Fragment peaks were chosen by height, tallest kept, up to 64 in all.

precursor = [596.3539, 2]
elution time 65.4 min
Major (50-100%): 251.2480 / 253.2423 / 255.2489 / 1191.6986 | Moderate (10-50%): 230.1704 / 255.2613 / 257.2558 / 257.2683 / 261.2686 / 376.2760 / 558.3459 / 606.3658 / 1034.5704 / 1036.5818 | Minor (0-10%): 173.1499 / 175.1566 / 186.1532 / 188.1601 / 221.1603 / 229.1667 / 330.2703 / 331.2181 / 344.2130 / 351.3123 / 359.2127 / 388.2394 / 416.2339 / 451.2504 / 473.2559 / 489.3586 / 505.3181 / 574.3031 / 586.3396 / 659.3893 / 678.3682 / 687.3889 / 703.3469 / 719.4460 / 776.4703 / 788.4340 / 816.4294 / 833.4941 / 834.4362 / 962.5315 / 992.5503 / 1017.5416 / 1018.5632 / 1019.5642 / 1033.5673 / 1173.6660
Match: (+229.16)-EGGITEK(+229.16) (good)
Mods: a TMT 6/10/11-plex tag on the N-terminus and a TMT 6/10/11-plex tag on K7
Chemical formula: C46[13C]8H92N10[15N]2O17
Monoisotopic mass: 1190.6912 Da
Bonds covered: 6 of 6
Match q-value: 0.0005
Neutral mass: 1190.693 Da
Residues the ladder does not order: none
Identified fragments: intact tag at 230.17, a1 at 331.22, b1 at 359.21, y1 at 376.28, a2 at 388.24, b2 at 416.23, b3 at 473.26, y2 at 505.32, a4 at 558.35, b4 at 586.34, y3 at 606.37, a5 at 659.39, b5 at 687.39, y4 at 719.45, y5 at 776.47, a6 at 788.43, b6 at 816.43, y6 at 833.49, precursor at 1191.70

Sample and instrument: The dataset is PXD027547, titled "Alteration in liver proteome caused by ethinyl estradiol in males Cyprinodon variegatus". Material from Cyprinodon variegatus was analysed. Experimental condition: run type: fraction series; material: liver; sex: male; TMT mix: 5 ethinyl estradiol 100 ng/L pools and 5 solvent control (DMSO) pools; time: 7 days exposure. The proteins were cleaved with trypsin. The mass spectrometer was LTQ Orbitrap Elite.